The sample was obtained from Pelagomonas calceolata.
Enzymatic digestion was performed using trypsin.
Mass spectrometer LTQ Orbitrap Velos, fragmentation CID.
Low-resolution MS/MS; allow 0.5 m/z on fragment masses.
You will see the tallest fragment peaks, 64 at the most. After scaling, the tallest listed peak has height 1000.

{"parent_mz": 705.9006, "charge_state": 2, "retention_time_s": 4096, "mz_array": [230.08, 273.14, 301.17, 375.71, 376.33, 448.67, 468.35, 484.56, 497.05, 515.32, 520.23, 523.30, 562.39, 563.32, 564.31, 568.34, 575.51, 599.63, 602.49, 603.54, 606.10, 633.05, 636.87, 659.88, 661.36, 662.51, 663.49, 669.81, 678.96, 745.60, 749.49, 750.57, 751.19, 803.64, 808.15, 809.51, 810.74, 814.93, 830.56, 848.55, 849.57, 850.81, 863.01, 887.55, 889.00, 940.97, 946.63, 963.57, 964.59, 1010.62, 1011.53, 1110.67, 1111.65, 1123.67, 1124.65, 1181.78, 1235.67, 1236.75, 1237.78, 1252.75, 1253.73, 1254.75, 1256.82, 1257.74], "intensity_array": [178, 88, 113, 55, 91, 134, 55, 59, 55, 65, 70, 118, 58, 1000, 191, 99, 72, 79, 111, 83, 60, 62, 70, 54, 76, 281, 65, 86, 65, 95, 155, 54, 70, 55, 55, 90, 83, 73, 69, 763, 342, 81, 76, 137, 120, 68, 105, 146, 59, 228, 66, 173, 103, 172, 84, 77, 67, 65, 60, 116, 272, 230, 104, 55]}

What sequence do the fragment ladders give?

Precursor m/z 705.9006 at 2+ works out to 1409.787 Da neutral mass.

y series | from C-terminus | start H2O + H+ (19.018):
y? 515.32: +496.30 = an open gap
y? 602.49: +87.17 = S
y? 749.49: +147.00 = F
y? 848.55: +99.06 = V
y? 963.57: +115.02 = D
y? 1110.67: +147.10 = F
Gap from the last y ion to MH+: 300.12 = A with the terminal +229.16

b series, read from the N-terminus, starting from a proton (1.007):
b1 301.17: +300.16 = A with the terminal +229.16
b3 563.32: +262.15 = a gap that may be D + F, or D + M(+15.99), or M + M, or V + Y (this step gives no order)
b4 662.51: +99.19 = V
b5 809.51: +147.00 = F
b? 1010.62: +201.11 = a gap that may be N + S (this step gives no order)
b? 1123.67: +113.05 = L/I
b? 1236.75: +113.08 = L/I
MH+ less water exceeds the last b ion by 156.03, corresponding to R

Across the two ladders, b 1010.62 to the complement of y 515.32: 114.14 = maybe N, or G + G

Combined: (tmt)-AFDVFS<gap 114.14>LLR. These steps give only the mass of each gap. Any L could be I.

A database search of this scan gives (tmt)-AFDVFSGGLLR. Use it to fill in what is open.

114.14 = GG (calculated 114.043)
Peptide mass: 1409.787 Da (calculated).

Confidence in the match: 99%
What each peak is: 273.14: a(1)+, 301.17: b(1)+, 515.32: y(5)+, 563.32: b(3)+, 564.31: b(3)+ 13C, 602.49: y(6)+, 662.51: b(4)+, 663.49: b(4)+ 13C, 749.49: y(7)+, 750.57: y(7)+ 13C, 809.51: b(5)+, 830.56: y(8)-H2O+, 848.55: y(8)+, 849.57: y(8)+ 13C, 946.63: y(9)-NH3+, 963.57: y(9)+, 964.59: y(9)+ 13C, 1010.62: b(8)+, 1011.53: b(8)+ 13C, 1110.67: y(10)+, 1111.65: y(10)+ 13C, 1123.67: b(9)+, 1124.65: b(9)+ 13C, 1236.75: b(10)+, 1237.78: b(10)+ 13C